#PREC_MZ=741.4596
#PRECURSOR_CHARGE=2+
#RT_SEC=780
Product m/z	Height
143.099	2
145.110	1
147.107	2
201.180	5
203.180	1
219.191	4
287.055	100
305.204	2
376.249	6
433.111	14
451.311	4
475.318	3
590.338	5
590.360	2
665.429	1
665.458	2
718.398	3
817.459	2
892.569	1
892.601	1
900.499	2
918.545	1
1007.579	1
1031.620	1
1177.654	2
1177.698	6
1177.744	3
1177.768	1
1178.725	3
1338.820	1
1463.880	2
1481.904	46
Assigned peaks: {"451.311": "y1 +K[+304.2054]", "665.458": "y3 +TL", "892.569": "y5 +QV", "1007.579": "y6 +D", "376.249": "b1 +[+304.2054]-A", "475.318": "b2 +V", "590.338": "b3 +D", "718.398": "b4 +Q", "817.459": "b5 +V", "1031.620": "b7 +TL", "900.499": "b6-18", "1481.904": "prec"}
Best candidate: [+304.2054]-AVDQVTLK[+304.2054] 90%
Molecular formula: C52[13C]14H116N16[15N]2O19 | Precursor error: -1.9 ppm | Intensity explained: 33% | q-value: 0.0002 | Source protein: Complex III subunit II (Ahy_B03g066122, A0A445A372) | Position in protein: 464-471 | Observed mass: 1480.905 Da | Residues whose order the peaks leave open: T6-L7

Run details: Derived from Arachis hypogaea. The sample: run type: fraction series; material: shell; extract: high-pH reversed-phase peptide fraction; itraq channels: mixed treatment conditions. Protein digestion was performed with trypsin. Run on TripleTOF 5600.